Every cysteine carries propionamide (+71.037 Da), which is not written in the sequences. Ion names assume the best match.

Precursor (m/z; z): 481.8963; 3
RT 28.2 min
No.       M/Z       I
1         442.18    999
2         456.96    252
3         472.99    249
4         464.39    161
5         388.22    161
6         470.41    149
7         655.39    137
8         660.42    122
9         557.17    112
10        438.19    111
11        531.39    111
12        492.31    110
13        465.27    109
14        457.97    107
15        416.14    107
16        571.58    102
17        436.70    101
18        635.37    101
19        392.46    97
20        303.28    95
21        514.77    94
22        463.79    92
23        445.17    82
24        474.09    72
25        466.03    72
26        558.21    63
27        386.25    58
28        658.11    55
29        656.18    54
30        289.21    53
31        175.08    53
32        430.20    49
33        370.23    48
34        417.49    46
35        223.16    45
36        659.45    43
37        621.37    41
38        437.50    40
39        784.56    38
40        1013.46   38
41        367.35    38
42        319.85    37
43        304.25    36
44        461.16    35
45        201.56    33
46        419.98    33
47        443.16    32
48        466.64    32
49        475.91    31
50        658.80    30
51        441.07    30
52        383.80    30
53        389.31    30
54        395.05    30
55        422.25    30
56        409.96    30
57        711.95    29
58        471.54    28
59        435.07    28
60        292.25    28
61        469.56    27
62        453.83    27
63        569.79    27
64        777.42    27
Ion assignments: 303.28 y2; 531.39 y4; 660.42 y5; 292.25 b2; 492.31 b4; 655.39 b5; 784.56 b6; 514.77 b8^2; 571.58 b9^2; 635.37 b10^2
Best candidate: KYAEYEEDIQR [confident, 99%]
Matched intensity: 17% | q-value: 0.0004 | Species: Eubacterium maltosivorans | Neutral mass: 1442.667 Da

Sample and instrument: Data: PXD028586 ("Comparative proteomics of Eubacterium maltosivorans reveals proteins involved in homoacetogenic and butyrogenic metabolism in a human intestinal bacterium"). The sample comes from Eubacterium maltosivorans. Protein digestion was performed with trypsin. How were the spectra acquired? On LTQ Orbitrap, using CID. MS2 resolution: low (0.5 m/z tolerance).